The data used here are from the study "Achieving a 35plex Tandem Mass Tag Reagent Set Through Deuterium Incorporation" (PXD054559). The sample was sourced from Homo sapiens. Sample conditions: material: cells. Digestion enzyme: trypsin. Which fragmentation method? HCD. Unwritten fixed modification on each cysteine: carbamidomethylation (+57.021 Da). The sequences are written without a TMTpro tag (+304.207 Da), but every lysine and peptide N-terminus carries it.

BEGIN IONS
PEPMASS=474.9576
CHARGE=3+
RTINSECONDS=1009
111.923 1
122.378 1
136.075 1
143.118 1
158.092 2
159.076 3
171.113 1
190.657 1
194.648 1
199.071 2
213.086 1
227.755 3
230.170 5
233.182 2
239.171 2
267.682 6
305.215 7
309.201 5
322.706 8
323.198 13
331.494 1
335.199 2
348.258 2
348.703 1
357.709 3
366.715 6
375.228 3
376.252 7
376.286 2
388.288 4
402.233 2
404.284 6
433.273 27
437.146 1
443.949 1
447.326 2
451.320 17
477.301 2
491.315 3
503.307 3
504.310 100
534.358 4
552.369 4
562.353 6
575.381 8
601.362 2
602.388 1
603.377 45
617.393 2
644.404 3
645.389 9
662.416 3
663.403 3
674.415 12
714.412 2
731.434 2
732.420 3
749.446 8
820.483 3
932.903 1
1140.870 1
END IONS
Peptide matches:
1. AGAVASQT[Dehydrated]K, moderate, 80%
Explained peaks: 143.118 -> internal-AV-CO, 159.076 -> internal-AS, 171.113 -> internal-AV, 267.682 -> y2 2+, 305.215 -> tag ion, 322.706 -> y3-H2O 2+, 323.198 -> y3-NH3 2+, 348.258 -> a1, 366.715 -> y4-NH3 2+, 375.228 -> y4 2+, 376.252 -> b1, 402.233 -> y5-NH3 2+, 433.273 -> b2, 451.320 -> y1, 504.310 -> b3, 534.358 -> y2, 575.381 -> a4, 603.377 -> b4, 644.404 -> y3-H2O, 645.389 -> y3-NH3, 662.416 -> y3, 674.415 -> b5, 731.434 -> y4-H2O, 732.420 -> y4-NH3, 749.446 -> y4, 820.483 -> y5